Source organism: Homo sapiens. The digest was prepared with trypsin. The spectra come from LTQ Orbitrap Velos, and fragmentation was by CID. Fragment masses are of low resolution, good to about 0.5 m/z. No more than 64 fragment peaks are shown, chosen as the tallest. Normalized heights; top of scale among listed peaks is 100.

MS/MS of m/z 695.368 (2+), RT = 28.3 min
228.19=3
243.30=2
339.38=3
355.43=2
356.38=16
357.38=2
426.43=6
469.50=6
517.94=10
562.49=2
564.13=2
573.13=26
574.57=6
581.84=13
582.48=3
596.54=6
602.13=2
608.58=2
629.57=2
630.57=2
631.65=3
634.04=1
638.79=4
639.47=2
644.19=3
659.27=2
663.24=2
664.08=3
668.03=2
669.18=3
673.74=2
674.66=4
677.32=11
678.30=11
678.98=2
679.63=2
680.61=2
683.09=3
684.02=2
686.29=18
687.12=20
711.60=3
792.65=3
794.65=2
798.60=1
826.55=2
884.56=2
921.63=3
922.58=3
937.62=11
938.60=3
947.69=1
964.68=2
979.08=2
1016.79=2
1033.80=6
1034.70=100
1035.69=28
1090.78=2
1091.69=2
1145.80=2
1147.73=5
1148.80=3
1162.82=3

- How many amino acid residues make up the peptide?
  13 residues.

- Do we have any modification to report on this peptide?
  Yes, as follows: a heavy SILAC label on K13.

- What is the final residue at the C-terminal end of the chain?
  K, that is, lysine.

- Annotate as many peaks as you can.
  426.43 (y4), 596.54 (y6 +GI), 711.60 (y7 +D), 937.62 (y9 +PE), 469.50 (y9 2+), 1034.70 (y10 +P), 517.94 (y10 2+), 1162.82 (y11 +Q), 581.84 (y11 2+), 228.19 (b2 +LN), 356.38 (b3 +Q), 964.68 (b9), 573.13 (y11-H2O 2+), 686.29 (parent-H2O 2+), 357.38 (b3 M+1), 938.60 (y9 M+1), 1035.69 (y10 M+1)

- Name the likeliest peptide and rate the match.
  LNQPPEDGISSVK[Label:13C(6)] (99%)